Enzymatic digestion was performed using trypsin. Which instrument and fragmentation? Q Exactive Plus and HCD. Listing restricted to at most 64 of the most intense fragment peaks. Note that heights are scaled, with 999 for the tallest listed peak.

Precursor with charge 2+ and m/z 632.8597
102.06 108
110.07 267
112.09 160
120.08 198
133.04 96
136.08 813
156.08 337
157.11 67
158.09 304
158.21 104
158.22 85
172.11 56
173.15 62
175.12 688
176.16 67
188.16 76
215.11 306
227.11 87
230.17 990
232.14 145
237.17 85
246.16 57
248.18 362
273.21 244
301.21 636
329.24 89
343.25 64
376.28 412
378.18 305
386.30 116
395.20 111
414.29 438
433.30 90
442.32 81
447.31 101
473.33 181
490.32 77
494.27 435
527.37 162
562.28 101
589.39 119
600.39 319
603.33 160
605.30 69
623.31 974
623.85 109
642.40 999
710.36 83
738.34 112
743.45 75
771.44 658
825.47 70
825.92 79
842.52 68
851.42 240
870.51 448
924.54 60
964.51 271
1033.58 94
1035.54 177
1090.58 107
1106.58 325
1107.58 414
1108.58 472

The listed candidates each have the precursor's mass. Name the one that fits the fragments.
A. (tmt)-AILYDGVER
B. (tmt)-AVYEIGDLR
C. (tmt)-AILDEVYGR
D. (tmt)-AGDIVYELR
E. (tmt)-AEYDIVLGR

C. Matched b and y ions per candidate: 8 for A, 4 for B, 15 for C, 4 for D and 6 for E.

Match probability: 99%
Peaks accounted for:
- y1, 175.12
- y2, 232.14
- y3, 395.20
- y4, 494.27
- y5, 623.31
- y6, 738.34
- y7, 851.42
- y8, 964.51
- b1, 301.21
- b2, 414.29
- b3, 527.37
- b4, 642.40
- b5, 771.44
- b6, 870.51
- b7, 1033.58
- y1-H2O, 157.11
- y1-NH3, 158.09
- y2-NH3, 215.11
- y3-NH3, 378.18
- y5-H2O, 605.30
- a1, 273.21
- a2, 386.30
- a5, 743.45
- a6, 842.52
- precursor-H2O 2+, 623.85
- imm E, 102.06
- imm R-NH3, 112.09
- imm Y, 136.08
- tag ion, 230.17